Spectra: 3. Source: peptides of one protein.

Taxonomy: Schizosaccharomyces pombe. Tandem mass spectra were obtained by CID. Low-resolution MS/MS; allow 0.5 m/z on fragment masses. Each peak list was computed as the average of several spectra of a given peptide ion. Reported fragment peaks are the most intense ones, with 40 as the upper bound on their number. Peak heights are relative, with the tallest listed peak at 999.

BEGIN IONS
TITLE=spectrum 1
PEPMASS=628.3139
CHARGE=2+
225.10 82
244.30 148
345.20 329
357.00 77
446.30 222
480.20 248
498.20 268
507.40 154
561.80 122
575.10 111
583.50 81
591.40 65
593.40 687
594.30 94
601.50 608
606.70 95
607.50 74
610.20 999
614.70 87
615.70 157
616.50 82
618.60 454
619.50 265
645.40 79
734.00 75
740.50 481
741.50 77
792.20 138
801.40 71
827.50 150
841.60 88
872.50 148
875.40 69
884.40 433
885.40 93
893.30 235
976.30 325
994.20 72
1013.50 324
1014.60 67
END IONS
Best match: EIEGSFFTTPK
Posterior probability: 99%
Ions assigned: 244.30 is y2 | 345.20 is y3 | 446.30 is y4 | 593.40 is y5 | 740.50 is y6 | 827.50 is y7 | 884.40 is y8 | 1013.50 is y9 | 507.40 is y9++ | 225.10 is b2-H2O | 645.40 is b6-H2O | 498.20 is b5-H2O or y9-H2O++ | 594.30 is y5 isotope | 741.50 is y6 isotope | 885.40 is y8 isotope | 1014.60 is y9 isotope

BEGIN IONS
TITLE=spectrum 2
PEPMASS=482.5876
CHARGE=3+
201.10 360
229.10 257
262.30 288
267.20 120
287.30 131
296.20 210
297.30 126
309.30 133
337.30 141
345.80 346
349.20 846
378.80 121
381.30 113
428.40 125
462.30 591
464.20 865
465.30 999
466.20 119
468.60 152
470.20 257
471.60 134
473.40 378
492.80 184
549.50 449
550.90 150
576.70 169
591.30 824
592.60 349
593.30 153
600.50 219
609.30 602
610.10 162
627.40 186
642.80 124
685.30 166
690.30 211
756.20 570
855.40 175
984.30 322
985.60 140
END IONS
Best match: DIVEEVAVELSSR
Posterior probability: 99%
Ions assigned: 349.20 is y3 | 462.30 is y4 | 591.30 is y5 | 296.20 is y5++ | 690.30 is y6 | 345.80 is y6++ | 381.30 is y7++ | 609.30 is y11++ | 229.10 is b2 | 685.30 is b6 | 378.80 is b7++ | 855.40 is b8 | 428.40 is b8++ | 492.80 is b9++ | 549.50 is b10++ | 592.60 is b11++ | 550.90 is y10-H2O++ | 600.50 is y11-H2O++ | 627.40 is b12-H2O++ | 201.10 is a2

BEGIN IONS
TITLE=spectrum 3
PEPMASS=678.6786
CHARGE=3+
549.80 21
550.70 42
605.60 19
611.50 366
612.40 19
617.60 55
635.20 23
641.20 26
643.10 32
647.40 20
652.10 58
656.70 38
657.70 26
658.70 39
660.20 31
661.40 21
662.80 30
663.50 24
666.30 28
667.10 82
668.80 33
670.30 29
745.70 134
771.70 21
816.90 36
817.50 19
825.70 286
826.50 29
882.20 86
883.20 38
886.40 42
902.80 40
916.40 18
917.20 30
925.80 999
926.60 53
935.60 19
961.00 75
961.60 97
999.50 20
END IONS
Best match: IASLC[+57.0215]FEDVIDTSHVSIK
Posterior probability: 99%
Ions assigned: 670.30 is y6 | 886.40 is y8 | 999.50 is y9 | 549.80 is y10++ | 745.70 is y13++ | 825.70 is y14++ | 882.20 is y15++ | 925.80 is y16++ | 961.00 is y17++ | 611.50 is y16-H2O+++

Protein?
Folic acid synthesis protein fol1 (fol1, Q4LB35).

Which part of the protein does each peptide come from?
EIEGSFFTTPK (114-124), IASLCFEDVIDTSHVSIK (130-147), DIVEEVAVELSSR (608-620).

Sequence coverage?
The covered part amounts to 42 of 733 residues (6%).